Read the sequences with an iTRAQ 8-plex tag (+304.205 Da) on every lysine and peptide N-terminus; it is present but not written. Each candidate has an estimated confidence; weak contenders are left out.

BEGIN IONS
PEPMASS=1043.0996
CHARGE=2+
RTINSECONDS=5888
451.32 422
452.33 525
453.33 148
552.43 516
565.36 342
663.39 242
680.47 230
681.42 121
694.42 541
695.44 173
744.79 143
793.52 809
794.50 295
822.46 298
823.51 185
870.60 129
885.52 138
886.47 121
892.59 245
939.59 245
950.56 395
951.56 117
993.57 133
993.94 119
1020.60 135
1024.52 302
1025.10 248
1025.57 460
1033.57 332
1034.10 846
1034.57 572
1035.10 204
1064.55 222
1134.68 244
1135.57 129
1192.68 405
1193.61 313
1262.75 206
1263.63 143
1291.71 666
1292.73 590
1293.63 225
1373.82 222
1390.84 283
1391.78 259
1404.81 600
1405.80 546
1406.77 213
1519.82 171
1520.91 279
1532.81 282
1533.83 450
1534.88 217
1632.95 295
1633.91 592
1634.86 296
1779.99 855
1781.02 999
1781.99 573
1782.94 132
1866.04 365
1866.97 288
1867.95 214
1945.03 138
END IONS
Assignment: FLEQQNQVLQTK with an M+1 precursor
Confidence: 90%
Modifications: only the fixed ones; Chemical formula: C79[13C]14H154N24[15N]2O27; Theoretical neutral mass: 2083.1887 Da; Share of listed intensity explained: 61%; Measured neutral mass: 2084.185 Da (M+1 peak)
What each peak is: 451.32: y1, 452.33: b1, 453.33: b1 isotope, 552.43: y2, 565.36: b2, 663.39: y3-NH3, 680.47: y3, 681.42: y3 isotope, 694.42: b3, 695.44: b3 isotope, 793.52: y4, 822.46: b4, 823.51: b4 isotope, 892.59: y5, 950.56: b5, 951.56: b5 isotope, 1020.60: y6, 1033.57: precursor-H2O++, 1034.57: precursor-NH3++, 1064.55: b6, 1134.68: y7, 1135.57: y7 isotope, 1192.68: b7, 1193.61: b7 isotope, 1262.75: y8, 1263.63: y8 isotope, 1291.71: b8, 1292.73: b8 isotope, 1373.82: y9-NH3, 1390.84: y9, 1391.78: y9 isotope, 1404.81: b9, 1405.80: b9 isotope, 1519.82: y10, 1532.81: b10, 1632.95: y11, 1633.91: b11, 1634.86: b11 isotope

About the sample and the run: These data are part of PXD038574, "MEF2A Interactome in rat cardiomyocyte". The sample derives from Rattus norvegicus. Sample conditions: strain: Sprague Dawley; material: primary neonatal cardiomyocytes; treatment: anti-Flag immunoprecipitation; medium: DMEM/F12 with 10% fetal bovine serum; mixed conditions: 3 Flag-MEF2A transfected and 3 non-transfected control IPs. Digestion: trypsin. Precursors were fragmented using CID; instrument: Orbitrap Fusion. The fragment scans are low resolution (about ±0.5 m/z).